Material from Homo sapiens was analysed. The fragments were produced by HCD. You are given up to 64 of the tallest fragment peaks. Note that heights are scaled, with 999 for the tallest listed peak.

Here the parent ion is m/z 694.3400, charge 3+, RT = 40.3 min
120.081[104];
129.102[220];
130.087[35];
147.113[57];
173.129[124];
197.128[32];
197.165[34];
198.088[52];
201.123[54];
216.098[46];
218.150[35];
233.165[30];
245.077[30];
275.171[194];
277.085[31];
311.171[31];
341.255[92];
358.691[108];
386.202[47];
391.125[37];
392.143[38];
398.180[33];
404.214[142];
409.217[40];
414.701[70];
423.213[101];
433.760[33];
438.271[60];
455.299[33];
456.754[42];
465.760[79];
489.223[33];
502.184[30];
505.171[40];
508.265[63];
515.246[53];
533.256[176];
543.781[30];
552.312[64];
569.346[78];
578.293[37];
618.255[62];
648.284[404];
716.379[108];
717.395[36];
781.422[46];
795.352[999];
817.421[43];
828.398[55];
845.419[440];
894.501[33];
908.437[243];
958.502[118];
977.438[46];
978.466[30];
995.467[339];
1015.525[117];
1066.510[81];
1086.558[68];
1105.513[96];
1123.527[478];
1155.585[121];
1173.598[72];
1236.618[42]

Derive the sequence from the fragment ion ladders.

Charge 3+ and m/z 694.3400 put the neutral mass of the precursor at 2079.998 Da.

Start at 19.018 (water plus a proton) and follow the y series from the C-terminus:
y1 147.113: +128.095 = K
y2 218.150: +71.037 = A
y3 275.171: +57.021 = G
y4 404.214: +129.043 = E
y5 533.256: +129.042 = E
y6 648.284: +115.028 = D
y7 795.352: +147.068 = F
y8 908.437: +113.085 = L/I
y9 995.467: +87.030 = S
y10 1066.510: +71.043 = A
y11 1123.527: +57.017 = G
y12 1236.618: +113.091 = L/I
Step from the final y ion to the whole peptide (MH+): 844.39 = a gap (residues unknown)

With a proton (1.007) as the starting point, the b ladder from the N-terminus reads:
b? 341.255: +340.248 = a gap (residues unknown)
b? 455.299: +114.044 = N
b? 569.346: +114.047 = N
b? 716.379: +147.033 = M(+15.99)
b? 845.419: +129.040 = E
b? 958.502: +113.083 = L/I
b? 1015.525: +57.023 = G
b? 1086.558: +71.033 = A
b? 1173.598: +87.040 = S

From these steps alone: (340.248 Da)NNM[Oxidation]ELGASLFDEEGAK. Read L as L or I.

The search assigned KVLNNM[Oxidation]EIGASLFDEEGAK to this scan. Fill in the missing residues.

The gap of 340.248 is KVL, calculated 340.247.
The whole peptide comes to 2080.015 Da, against 2079.998 measured.

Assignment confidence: 90%
Peak identities: 120.081: immonium F, 129.102: y1-18, 130.087: y1-17, 147.113: y1, 198.088: GAS-18 internal, 201.123: y2-17, 216.098: GAS internal, 218.150: y2, 245.077: DE internal, 275.171: y3, 277.085: M[Oxidation]E internal, 341.255: b3, 358.691: b6(2+), 386.202: y4-18, 391.125: NM[Oxidation]E internal, 392.143: FDE internal, 398.180: y7(2+), 404.214: y4, 414.701: b7-17(2+), 423.213: b7(2+), 438.271: b4-17, 455.299: b4, 505.171: NNM[Oxidation]E internal, 508.265: b9(2+), 515.246: y5-18, 533.256: y5, 543.781: b10(2+), 552.312: b5-17, 569.346: b5, 578.293: b11-18(2+), 648.284: y6, 716.379: b6, 781.422: b7-64, 795.352: y7, 817.421: a7, 828.398: b7-17, 845.419: b7, 894.501: b8-64, 908.437: y8, 958.502: b8, 995.467: y9, 1015.525: b9, 1066.510: y10, 1086.558: b10, 1105.513: y11-18, 1123.527: y11, 1155.585: b11-18, 1173.598: b11, 1236.618: y12